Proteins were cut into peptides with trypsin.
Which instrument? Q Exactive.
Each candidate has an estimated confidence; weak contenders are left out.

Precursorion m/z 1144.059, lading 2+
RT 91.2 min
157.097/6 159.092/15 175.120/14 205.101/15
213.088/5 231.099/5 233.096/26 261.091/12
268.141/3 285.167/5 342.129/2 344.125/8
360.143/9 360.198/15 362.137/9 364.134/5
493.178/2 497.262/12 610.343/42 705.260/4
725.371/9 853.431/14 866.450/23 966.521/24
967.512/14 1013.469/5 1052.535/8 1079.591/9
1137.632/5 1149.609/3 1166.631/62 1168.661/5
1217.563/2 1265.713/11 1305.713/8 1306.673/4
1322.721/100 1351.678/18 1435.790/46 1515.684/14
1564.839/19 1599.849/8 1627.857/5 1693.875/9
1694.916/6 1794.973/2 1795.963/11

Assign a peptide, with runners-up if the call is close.
  TMMETEEIGVSILQDLHGQR | 99%

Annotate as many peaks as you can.
y12 at 1322.721 | y10 at 1166.631 | y13 at 1435.790 | y5 at 610.343 | b2 at 233.096 | y8 at 966.521 | y14 at 1564.839 | a2 at 205.101 | y3 at 360.198 | y7 at 853.431 | y1 at 175.120 | y4 at 497.262 | ME internal at 261.091 | y11 at 1265.713 | y6 at 725.371 | y9 at 1079.591 | ETE internal at 360.143 | y15 at 1693.875 | MET internal at 362.137 | y12-NH3 at 1305.713 | MET-H2O internal at 344.125 | GV internal at 157.097 | ET internal at 231.099 | y2-H2O at 285.167 | ET-H2O internal at 213.088 | b3 at 364.134 | b6-H2O at 705.260 | y10-NH3 at 1149.609 | b4 at 493.178 | ETE-H2O internal at 342.129

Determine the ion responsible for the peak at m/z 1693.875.
m/z 1693.875: y15, the last 15 residues (EEIGVSILQDLHGQR), charge 1+.